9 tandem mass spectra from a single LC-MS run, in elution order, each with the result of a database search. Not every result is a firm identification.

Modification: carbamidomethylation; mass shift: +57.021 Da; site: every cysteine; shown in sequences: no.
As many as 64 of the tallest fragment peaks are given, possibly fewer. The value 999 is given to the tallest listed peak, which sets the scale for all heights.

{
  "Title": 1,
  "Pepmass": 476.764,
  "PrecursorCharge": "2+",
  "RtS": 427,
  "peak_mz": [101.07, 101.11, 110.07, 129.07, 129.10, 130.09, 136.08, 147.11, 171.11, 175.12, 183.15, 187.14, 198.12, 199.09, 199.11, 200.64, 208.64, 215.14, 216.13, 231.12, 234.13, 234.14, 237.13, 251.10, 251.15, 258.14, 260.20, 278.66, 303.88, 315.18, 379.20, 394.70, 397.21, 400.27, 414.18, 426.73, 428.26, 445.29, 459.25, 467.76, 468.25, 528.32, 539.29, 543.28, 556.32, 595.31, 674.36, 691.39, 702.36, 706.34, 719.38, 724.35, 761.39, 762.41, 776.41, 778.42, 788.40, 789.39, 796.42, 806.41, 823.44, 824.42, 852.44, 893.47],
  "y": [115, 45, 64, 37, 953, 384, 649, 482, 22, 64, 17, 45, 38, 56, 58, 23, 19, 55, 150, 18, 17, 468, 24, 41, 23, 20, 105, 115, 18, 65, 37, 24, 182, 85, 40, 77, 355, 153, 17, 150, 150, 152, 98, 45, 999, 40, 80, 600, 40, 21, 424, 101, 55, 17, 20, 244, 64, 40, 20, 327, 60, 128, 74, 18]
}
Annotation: y1 at 147.11, y2 at 234.14, y3 at 397.21, y7 at 796.42, b3 at 315.18, b4 at 428.26, b5 at 556.32, b5^2 at 278.66, b6 at 719.38, b7 at 806.41, y1-H2O at 129.10, y1-NH3 at 130.09, y2-H2O at 216.13, y3-H2O at 379.20, b5-NH3 at 539.29, b6-NH3 at 702.36, b7-H2O at 788.40, b7-NH3 at 789.39, a4 at 400.27, a5 at 528.32, a6 at 691.39, a7 at 778.42, parent-H2O^2 at 467.76, parent-NH3^2 at 468.25, internal YS at 251.10, Imm-Q at 101.07, Imm-K at 101.11, Imm-Y at 136.08
ID: RASIQYSK - almost certain, 99%
Calculated monoisotopic mass: 951.5138 Da | From protein: ADP-ribosyl cyclase/cyclic ADP-ribose hydrolase 2 (BST1, Q10588) | Protein positions: 174-181 | Organism: Homo sapiens

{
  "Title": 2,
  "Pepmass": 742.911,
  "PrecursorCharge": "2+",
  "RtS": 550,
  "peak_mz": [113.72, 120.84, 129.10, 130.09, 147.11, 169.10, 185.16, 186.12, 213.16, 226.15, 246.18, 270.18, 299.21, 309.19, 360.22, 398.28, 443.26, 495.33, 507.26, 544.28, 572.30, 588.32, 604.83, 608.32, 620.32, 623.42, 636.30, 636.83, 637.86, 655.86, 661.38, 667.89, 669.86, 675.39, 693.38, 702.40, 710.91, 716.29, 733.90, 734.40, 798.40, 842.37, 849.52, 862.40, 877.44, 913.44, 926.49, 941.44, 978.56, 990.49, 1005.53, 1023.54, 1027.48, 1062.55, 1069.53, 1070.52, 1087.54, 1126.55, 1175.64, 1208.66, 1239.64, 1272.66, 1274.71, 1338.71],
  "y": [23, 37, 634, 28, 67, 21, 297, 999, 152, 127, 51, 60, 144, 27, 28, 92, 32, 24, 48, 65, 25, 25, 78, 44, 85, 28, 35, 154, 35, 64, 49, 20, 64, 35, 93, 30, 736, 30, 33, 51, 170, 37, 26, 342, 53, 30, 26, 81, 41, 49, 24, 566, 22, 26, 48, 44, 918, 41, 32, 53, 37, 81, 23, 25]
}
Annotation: y1 at 147.11, y2 at 246.18, y3 at 360.22, y4 at 507.26, y5 at 636.30, y7 at 862.40, y8 at 990.49, y9 at 1087.54, y9^2 at 544.28, y10^2 at 608.32, y11 at 1272.66, y11^2 at 636.83, y12^2 at 693.38, b2 at 213.16, b3 at 270.18, b4 at 398.28, b5 at 495.33, b6 at 623.42, b8 at 849.52, b9 at 978.56, b11 at 1239.64, b11^2 at 620.32, b12 at 1338.71, b12^2 at 669.86, y1-H2O at 129.10, y1-NH3 at 130.09, y4-CH4SO at 443.26, y5-CH4SO at 572.30, y7-CH4SO at 798.40, y8-CH4SO at 926.49, y9-CH4SO at 1023.54, y9-H2O at 1069.53, y9-NH3 at 1070.52, y11-CH4SO at 1208.66, y11-CH4SO^2 at 604.83, y12-CH4SO^2 at 661.38, b11-CH4SO at 1175.64, b12-CH4SO at 1274.71, a2 at 185.16, parent-CH4SO^2 at 710.91, parent-H2O^2 at 733.90, parent-NH3^2 at 734.40, internal GK at 186.12, internal KP at 226.15, internal LGK at 299.21, internal PEEM[+15.9949]NV at 716.29
ID: VLGKPKPEEM[+15.9949]NVK - almost certain, 99%
Calculated monoisotopic mass: 1483.8069 Da | From protein: Myosin light chain 4 (MYL4, P12829) | Protein positions: 97-109 | Organism: Homo sapiens

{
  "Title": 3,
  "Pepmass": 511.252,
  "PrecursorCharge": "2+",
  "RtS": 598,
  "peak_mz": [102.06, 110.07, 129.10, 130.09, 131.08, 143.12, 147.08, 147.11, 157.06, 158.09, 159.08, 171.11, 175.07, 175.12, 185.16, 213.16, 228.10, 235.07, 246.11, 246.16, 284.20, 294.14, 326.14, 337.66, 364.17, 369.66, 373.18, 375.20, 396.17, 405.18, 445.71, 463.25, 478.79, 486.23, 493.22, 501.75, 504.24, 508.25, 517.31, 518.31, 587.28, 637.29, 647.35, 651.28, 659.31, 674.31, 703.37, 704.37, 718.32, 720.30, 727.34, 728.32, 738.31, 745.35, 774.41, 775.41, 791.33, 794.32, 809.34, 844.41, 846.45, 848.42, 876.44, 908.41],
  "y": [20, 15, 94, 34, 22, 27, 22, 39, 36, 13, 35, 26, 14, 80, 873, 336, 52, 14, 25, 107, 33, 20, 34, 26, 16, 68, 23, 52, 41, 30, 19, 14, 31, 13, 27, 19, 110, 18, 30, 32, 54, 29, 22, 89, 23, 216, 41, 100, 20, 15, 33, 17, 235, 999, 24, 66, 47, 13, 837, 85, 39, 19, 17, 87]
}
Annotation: y1 at 175.12, y2 at 246.16, y3 at 375.20, y4 at 504.24, y5 at 651.28, y5^2 at 326.14, y6 at 738.31, y6^2 at 369.66, y7 at 809.34, y7^2 at 405.18, y8 at 908.41, b2 at 213.16, b3 at 284.20, y1-NH3 at 158.09, y4-H2O at 486.23, y5-CH4SO at 587.28, y5-CH4SO^2 at 294.14, y6-CH4SO at 674.31, y6-H2O at 720.30, y6-CH4SO^2 at 337.66, y7-CH4SO at 745.35, y7-H2O at 791.33, y7-CH4SO^2 at 373.18, y7-H2O^2 at 396.17, y8-CH4SO at 844.41, y8-H2O^2 at 445.71, a2 at 185.16, internal AS-CO at 131.08, internal VA-CO at 143.12, internal AS at 159.08, internal VA at 171.11, internal SM[+15.9949] at 235.07, Imm-E at 102.06
ID: LVASM[+15.9949]EEAR - almost certain, 99%
Calculated monoisotopic mass: 1020.4910 Da | From protein: Plectin (PLEC, Q15149) | Protein positions: 2685-2693 | Organism: Homo sapiens

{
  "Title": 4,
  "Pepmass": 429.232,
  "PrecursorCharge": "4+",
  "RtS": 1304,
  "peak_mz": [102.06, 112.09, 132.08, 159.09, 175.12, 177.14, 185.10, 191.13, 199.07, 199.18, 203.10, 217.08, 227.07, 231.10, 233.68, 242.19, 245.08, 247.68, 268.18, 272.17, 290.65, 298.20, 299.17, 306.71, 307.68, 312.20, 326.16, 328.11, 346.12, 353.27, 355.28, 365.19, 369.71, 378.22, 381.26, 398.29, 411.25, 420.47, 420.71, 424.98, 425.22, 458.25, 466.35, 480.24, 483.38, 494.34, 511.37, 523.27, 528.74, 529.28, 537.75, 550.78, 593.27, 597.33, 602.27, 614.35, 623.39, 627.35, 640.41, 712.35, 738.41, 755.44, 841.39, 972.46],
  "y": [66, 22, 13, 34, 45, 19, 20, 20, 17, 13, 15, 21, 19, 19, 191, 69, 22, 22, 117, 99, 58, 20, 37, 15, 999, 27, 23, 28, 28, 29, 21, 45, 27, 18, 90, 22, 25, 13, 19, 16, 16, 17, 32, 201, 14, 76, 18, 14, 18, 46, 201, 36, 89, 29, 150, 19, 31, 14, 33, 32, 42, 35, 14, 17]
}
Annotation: y1 at 175.12, y2 at 272.17, y4 at 614.35, y4^2 at 307.68, y5^2 at 365.19, y7^2 at 480.24, y8^2 at 537.75, y9^2 at 602.27, y12^3 at 529.28, b3 at 398.29, b4 at 511.37, b5 at 640.41, b6 at 755.44, b6^2 at 378.22, b9^2 at 550.78, y3-NH3 at 411.25, y4-NH3 at 597.33, y4-NH3^2 at 299.17, y5-NH3 at 712.35, y6-NH3 at 841.39, y6-H2O^2 at 420.71, y8-H2O^2 at 528.74, y9-H2O^2 at 593.27, b2-NH3 at 268.18, b3-NH3 at 381.26, b3-NH3^2 at 191.13, b4-NH3 at 494.34, b4-NH3^2 at 247.68, b5-NH3 at 623.39, b5-NH3^2 at 312.20, b6-NH3 at 738.41, b6-NH3^2 at 369.71, a4 at 483.38, parent-NH3^4 at 424.98, internal DT-H2O at 199.07, internal TE-CO at 203.10, internal DT at 217.08, internal ED-H2O at 227.07, internal TE at 231.10, internal ED at 245.08, internal EDT-H2O at 328.11, internal EDT at 346.12, Imm-E at 102.06, Imm-R-NH3 at 112.09, Imm-W at 159.09, parent-NH3^4 isotope at 425.22
ID: KRLIEDTEDWRPR - almost certain, 99%
Calculated monoisotopic mass: 1712.8958 Da | From protein: PDZ and LIM domain protein 5 (PDLIM5, Q96HC4) | Protein positions: 262-274 | Organism: Homo sapiens

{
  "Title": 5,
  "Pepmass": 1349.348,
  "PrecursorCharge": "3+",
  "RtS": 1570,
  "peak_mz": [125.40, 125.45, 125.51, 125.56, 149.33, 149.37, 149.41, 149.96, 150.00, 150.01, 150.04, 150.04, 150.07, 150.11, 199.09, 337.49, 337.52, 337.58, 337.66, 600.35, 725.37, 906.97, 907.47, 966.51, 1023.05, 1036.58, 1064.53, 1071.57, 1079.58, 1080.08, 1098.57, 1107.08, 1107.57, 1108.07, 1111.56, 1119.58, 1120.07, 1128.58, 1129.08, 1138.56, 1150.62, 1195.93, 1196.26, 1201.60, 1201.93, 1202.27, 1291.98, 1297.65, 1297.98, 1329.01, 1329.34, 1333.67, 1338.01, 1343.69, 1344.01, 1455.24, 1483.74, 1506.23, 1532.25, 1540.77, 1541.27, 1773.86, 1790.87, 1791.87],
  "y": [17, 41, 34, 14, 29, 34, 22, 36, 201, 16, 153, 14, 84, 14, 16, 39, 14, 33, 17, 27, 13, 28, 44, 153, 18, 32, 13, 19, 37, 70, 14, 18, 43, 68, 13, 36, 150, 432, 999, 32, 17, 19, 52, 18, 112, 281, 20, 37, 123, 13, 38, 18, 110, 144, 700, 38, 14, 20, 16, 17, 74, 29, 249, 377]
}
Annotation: y7 at 725.37, y9 at 966.51, y11 at 1138.56, y17 at 1790.87, b5 at 600.35, b9 at 1036.58, b10 at 1150.62, b19^2 at 1128.58, b23^2 at 1333.67, b27^2 at 1540.77, b19-H2O^2 at 1119.58, b19-NH3^2 at 1120.07, b27-NH3^2 at 1532.25, b19^2 isotope at 1129.08, y17 isotope at 1791.87
ID: VKTDRPLPENPYHSRPRPDPSPEIEGDLQPATHGSR - about even, 60%; else anything else - about even, 40%

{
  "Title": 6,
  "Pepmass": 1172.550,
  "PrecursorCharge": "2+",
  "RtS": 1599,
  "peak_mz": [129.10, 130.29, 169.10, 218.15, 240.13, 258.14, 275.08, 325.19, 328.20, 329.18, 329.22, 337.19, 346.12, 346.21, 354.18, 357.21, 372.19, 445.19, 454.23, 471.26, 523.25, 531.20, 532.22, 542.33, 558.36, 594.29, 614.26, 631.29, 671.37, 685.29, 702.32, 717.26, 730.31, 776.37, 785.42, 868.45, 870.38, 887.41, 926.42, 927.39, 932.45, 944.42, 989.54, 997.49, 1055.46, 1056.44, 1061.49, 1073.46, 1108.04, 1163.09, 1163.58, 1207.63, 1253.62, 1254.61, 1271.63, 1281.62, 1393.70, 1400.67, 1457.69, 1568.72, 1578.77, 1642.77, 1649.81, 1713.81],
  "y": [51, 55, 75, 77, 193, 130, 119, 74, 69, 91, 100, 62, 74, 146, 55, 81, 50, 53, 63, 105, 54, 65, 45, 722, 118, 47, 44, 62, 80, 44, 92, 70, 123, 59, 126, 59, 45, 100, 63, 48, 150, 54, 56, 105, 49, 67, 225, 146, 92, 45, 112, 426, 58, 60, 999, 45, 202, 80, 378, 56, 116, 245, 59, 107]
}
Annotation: y2 at 218.15, y3 at 346.21, y5 at 542.33, y6 at 671.37, y7 at 785.42, y8 at 932.45, y9 at 1061.49, y11 at 1271.63, y12 at 1400.67, y13 at 1457.69, y15 at 1642.77, y16 at 1713.81, b3 at 258.14, b4 at 357.21, b5 at 471.26, b6 at 631.29, b7 at 702.32, b9 at 887.41, b10 at 944.42, b11 at 1073.46, y1-H2O at 129.10, y3-H2O at 328.20, y3-NH3 at 329.18, y8-CH4SO at 868.45, y9-CH4SO at 997.49, y11-CH4SO at 1207.63, y11-H2O at 1253.62, y11-NH3 at 1254.61, y13-CH4SO at 1393.70, y14-NH3 at 1568.72, y15-CH4SO at 1578.77, y16-CH4SO at 1649.81, b2-H2O at 169.10, b3-H2O at 240.13, b5-NH3 at 454.23, b6-NH3 at 614.26, b7-NH3 at 685.29, b9-NH3 at 870.38, b10-NH3 at 927.39, b11-H2O at 1055.46, b11-NH3 at 1056.44, a4 at 329.22, internal NC at 275.08, internal PVQ at 325.19, internal NCA at 346.12, internal SAVN at 372.19, internal AVNC at 445.19, internal PIEM[+15.9949]NE at 730.31
ID: VSAVNCAGQGEPIEM[+15.9949]NEPVQAK - almost certain, 99%
Calculated monoisotopic mass: 2343.0835 Da | From protein: Titin (TTN, Q8WZ42) | Protein positions: 28169-28190 | Organism: Homo sapiens

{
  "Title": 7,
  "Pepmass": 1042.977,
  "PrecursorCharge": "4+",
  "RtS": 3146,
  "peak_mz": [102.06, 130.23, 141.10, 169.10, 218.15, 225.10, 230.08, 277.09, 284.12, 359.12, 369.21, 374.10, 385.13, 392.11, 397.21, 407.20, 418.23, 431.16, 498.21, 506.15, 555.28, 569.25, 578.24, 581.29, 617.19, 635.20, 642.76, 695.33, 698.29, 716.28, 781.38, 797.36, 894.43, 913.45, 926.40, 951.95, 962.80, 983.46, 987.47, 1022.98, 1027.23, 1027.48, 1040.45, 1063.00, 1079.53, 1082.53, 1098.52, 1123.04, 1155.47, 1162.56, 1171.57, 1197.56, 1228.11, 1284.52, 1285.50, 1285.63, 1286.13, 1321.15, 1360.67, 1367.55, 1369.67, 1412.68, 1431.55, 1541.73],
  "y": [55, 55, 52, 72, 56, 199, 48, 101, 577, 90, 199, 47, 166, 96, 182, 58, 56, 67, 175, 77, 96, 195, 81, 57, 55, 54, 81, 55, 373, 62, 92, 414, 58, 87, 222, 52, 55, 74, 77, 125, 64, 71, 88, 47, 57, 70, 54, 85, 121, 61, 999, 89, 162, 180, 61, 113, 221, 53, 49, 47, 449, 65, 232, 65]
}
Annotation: y2 at 218.15, y4 at 418.23, y5 at 581.29, y6 at 695.33, y8 at 983.46, y9 at 1082.53, y10 at 1197.56, y12 at 1412.68, y13 at 1541.73, y15^2 at 894.43, y16^2 at 951.95, y17^2 at 987.47, y18^2 at 1022.98, y19^2 at 1079.53, y20^2 at 1123.04, y21^2 at 1171.57, y21^3 at 781.38, y22^2 at 1228.11, y23^2 at 1285.63, y24^2 at 1321.15, y25^2 at 1369.67, y25^3 at 913.45, b2 at 225.10, b3 at 385.13, b4 at 498.21, b5 at 569.25, b6 at 698.29, b7 at 797.36, b8 at 926.40, b9 at 1040.45, b10 at 1155.47, b10^2 at 578.24, b11 at 1284.52, b11^2 at 642.76, b12 at 1431.55, b12^2 at 716.28, y21-H2O^2 at 1162.56, y25-H2O^2 at 1360.67, b12-CH4SO at 1367.55, internal PA-CO at 141.10, internal PA at 169.10, internal ND at 230.08, internal EM[+15.9949] at 277.09, internal PAD at 284.12, internal END at 359.12, internal PSLA at 369.21, internal DEM[+15.9949]-H2O at 374.10, internal DEM[+15.9949] at 392.11, internal PADL at 397.21, internal M[+15.9949]PAD at 431.16, internal NDEM[+15.9949] at 506.15, internal PSLAAD at 555.28, Imm-E at 102.06, y23^2 isotope at 1286.13
ID: SHCIAEVENDEM[+15.9949]PADLPSLAADFVESKDVCKNYAEAK - almost certain, 99%
Calculated monoisotopic mass: 4167.8711 Da | From protein: Albumin (ALB, P02768) | Protein positions: 311-347 | Organism: Homo sapiens

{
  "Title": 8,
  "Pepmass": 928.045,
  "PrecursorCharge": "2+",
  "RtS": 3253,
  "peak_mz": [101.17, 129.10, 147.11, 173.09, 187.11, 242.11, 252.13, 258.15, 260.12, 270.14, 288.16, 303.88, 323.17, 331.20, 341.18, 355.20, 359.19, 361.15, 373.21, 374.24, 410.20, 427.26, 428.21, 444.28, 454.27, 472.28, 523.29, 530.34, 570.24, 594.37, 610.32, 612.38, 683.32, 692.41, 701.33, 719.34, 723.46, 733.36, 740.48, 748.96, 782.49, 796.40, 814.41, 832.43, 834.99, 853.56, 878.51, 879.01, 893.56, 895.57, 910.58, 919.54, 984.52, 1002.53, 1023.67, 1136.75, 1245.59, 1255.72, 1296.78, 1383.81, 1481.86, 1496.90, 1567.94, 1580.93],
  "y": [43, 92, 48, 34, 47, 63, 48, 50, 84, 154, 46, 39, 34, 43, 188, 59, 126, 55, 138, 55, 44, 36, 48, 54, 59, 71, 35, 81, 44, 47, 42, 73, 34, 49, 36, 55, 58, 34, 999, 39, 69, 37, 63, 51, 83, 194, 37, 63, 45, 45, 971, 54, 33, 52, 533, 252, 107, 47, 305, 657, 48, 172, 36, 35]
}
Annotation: y1 at 147.11, y3 at 374.24, y4 at 530.34, y6 at 740.48, y7 at 853.56, y8 at 910.58, y9 at 1023.67, y10 at 1136.75, y11 at 1296.78, y12 at 1383.81, y12^2 at 692.41, y13 at 1496.90, y13^2 at 748.96, y14 at 1567.94, y15^2 at 834.99, y16^2 at 878.51, b2 at 187.11, b3 at 288.16, b4 at 359.19, b5 at 472.28, b7 at 719.34, b8 at 832.43, b10 at 1002.53, b14 at 1481.86, b15 at 1580.93, y1-H2O at 129.10, y2-NH3 at 258.15, y6-NH3 at 723.46, y8-NH3 at 893.56, b3-H2O at 270.14, b4-H2O at 341.18, b5-H2O at 454.27, b7-H2O at 701.33, b8-H2O at 814.41, b10-H2O at 984.52, a4 at 331.20, a5 at 444.28, parent-NH3^2 at 919.54, internal TA at 173.09, internal STA-H2O at 242.11, internal STA at 260.12, internal LSC at 361.15, internal STAL at 373.21, internal PLRVQ at 594.37, y16^2 isotope at 879.01
ID: VSTALSCLLGLPLRVQK - almost certain, 99%
Calculated monoisotopic mass: 1854.0761 Da | From protein: RNA 3'-terminal phosphate cyclase (RTCA, O00442) | Protein positions: 22-38 | Organism: Homo sapiens

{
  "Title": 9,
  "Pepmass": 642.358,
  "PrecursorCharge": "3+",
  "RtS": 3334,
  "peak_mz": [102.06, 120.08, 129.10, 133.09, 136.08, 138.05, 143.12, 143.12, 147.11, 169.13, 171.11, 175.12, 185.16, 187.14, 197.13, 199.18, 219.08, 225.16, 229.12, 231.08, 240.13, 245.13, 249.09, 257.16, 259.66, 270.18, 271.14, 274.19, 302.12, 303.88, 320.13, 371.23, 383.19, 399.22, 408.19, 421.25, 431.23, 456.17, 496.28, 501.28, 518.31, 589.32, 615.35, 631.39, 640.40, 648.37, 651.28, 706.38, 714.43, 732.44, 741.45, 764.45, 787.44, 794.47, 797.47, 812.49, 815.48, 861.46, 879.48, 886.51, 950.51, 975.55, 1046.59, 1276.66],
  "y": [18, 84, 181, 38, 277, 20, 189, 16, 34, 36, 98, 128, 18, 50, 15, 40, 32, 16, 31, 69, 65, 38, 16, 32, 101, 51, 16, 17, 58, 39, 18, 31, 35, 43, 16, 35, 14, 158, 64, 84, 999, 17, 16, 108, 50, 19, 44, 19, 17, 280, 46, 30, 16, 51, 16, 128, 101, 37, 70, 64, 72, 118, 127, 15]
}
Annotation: y1 at 175.12, y2 at 274.19, y3 at 421.25, y4 at 518.31, y4^2 at 259.66, y5 at 631.39, y6 at 732.44, y7 at 879.48, y8 at 950.51, b2 at 171.11, b3 at 270.18, b4 at 399.22, b6 at 640.40, b7 at 741.45, b7^2 at 371.23, b8 at 812.49, b9 at 975.55, b10 at 1046.59, y2-NH3 at 257.16, y4-NH3 at 501.28, y6-H2O at 714.43, y7-CH4SO at 815.48, y7-H2O at 861.46, y7-H2O^2 at 431.23, y8-CH4SO at 886.51, b8-H2O at 794.47, b12-H2O at 1276.66, a2 at 143.12, internal AM[+15.9949] at 219.08, internal VE at 229.12, internal M[+15.9949]T-H2O at 231.08, internal PF at 245.13, internal M[+15.9949]T at 249.09, internal AM[+15.9949]T-H2O at 302.12, internal AM[+15.9949]T at 320.13, Imm-E at 102.06, Imm-F at 120.08, Imm-Y at 136.08
ID: GLVEKLTAYAM[+15.9949]TIPFVR - almost certain, 99%
Calculated monoisotopic mass: 1924.0492 Da | From protein: Trifunctional enzyme subunit alpha, mitochondrial (HADHA, P40939) | Protein positions: 263-279 | Organism: Homo sapiens

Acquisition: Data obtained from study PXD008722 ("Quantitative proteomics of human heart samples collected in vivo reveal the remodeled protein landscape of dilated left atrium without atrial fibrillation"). The specimen is from Homo sapiens. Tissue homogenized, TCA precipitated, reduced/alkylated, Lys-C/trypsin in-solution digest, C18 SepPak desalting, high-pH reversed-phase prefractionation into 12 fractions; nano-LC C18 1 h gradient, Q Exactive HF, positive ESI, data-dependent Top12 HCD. Experimental condition: material: right atrium biopsy; clinical group: mitral valve regurgitation; fraction: 8. Protease used: trypsin. Fragmentation technique: HCD.